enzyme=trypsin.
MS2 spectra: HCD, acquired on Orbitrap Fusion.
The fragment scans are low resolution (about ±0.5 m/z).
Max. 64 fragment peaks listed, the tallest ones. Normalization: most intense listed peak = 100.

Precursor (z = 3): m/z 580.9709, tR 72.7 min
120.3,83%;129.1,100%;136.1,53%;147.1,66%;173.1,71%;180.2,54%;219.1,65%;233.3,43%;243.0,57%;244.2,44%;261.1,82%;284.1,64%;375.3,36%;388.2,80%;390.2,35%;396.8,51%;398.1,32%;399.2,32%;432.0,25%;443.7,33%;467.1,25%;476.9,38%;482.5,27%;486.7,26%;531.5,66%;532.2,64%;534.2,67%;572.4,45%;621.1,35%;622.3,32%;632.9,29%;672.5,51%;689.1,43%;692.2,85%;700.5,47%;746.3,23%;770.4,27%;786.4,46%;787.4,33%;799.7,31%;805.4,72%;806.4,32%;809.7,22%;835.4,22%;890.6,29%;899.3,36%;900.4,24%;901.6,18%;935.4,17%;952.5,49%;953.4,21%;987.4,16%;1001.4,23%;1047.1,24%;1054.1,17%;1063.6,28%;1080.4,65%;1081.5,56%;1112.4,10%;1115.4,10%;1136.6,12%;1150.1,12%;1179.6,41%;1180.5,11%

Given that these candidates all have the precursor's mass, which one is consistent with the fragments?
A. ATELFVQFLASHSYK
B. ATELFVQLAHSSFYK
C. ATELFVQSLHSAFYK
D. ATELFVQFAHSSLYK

A: ATELFVQFLASHSYK. Matches (b and y ions) = 13 for A, 7 for B, 7 for C and 9 for D.

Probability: 0.99
Identified fragments: y1+ +K (147.1); y4+ +HSY (534.2); y5+ +S (621.1); y6+ +A (692.2); y7+ +L (805.4); y8+ +F (952.5); y8++ (476.9); y9+ +Q (1080.4); y10+ +V (1179.6); y14++ (835.4); b2+ +AT (173.1); y1-H2O+ (129.1); b3-H2O+ (284.1); F immonium (120.3); Y immonium (136.1); y7+ isotope (806.4); y8+ isotope (953.4); y9+ isotope (1081.5); y10+ isotope (1180.5)